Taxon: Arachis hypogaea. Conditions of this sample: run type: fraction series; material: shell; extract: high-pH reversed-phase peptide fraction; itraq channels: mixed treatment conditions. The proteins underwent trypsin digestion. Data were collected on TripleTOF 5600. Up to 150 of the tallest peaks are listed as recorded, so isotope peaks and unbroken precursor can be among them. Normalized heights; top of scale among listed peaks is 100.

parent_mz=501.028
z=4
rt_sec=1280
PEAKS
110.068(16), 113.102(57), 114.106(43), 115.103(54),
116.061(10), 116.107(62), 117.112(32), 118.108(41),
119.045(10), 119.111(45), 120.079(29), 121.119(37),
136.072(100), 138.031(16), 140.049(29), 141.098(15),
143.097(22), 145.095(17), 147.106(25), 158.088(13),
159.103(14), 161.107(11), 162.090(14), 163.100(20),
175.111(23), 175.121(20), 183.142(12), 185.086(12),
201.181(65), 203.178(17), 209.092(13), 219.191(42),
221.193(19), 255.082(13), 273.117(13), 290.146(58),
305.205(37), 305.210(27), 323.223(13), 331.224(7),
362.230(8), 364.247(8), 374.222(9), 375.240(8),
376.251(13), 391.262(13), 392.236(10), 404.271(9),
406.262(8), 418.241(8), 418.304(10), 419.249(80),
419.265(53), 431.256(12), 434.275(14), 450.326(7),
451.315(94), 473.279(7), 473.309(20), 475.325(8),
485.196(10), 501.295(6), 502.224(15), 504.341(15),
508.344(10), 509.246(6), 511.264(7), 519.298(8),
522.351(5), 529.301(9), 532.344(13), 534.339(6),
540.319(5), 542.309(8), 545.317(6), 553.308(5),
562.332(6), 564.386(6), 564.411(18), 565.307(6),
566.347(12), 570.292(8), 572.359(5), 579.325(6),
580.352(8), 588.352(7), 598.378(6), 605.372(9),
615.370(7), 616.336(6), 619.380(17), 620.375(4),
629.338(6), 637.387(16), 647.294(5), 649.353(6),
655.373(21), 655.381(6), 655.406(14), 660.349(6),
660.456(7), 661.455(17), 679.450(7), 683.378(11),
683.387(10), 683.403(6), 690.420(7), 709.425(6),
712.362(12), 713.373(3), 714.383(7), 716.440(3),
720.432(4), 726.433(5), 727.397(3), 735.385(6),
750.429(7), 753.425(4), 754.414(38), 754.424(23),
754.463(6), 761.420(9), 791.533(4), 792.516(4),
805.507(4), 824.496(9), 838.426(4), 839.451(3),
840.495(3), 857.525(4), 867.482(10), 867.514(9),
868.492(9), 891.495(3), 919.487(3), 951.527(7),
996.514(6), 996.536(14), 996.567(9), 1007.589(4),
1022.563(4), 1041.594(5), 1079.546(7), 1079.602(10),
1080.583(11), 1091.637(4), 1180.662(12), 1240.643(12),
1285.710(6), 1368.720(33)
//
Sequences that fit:
  [iTRAQ8plex]-NITGALMQRPIPDDR, 99%
Molecular formula: C78[13C]7H145N26[15N]O26S | Calculated monoisotopic mass: 2000.0780 Da | Share of listed intensity explained: 30% | Bond coverage: 10 of 14 | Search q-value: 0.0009 | Observed mass: 2000.083 Da | Order not shown by the fragments: L6-M7, Q8-R9, P10-I11, P12-D13
Marked peaks: 113.102 reporter ion, 114.106 reporter ion, 115.103 reporter ion, 116.107 reporter ion, 117.112 reporter ion, 118.108 reporter ion, 119.111 reporter ion, 121.119 reporter ion, 175.121 y1, 273.117 y2-NH3, 290.146 y2, 391.262 a1, 419.249 b1, 485.196 y4-NH3, 504.341 a2, 532.344 b2, 615.370 b3-H2O, 690.420 b4, 712.362 y6, 735.385 y13^2, 750.429 b11^2, 857.525 b6-NH3, 996.536 y8, 1240.643 y10, 1368.720 y12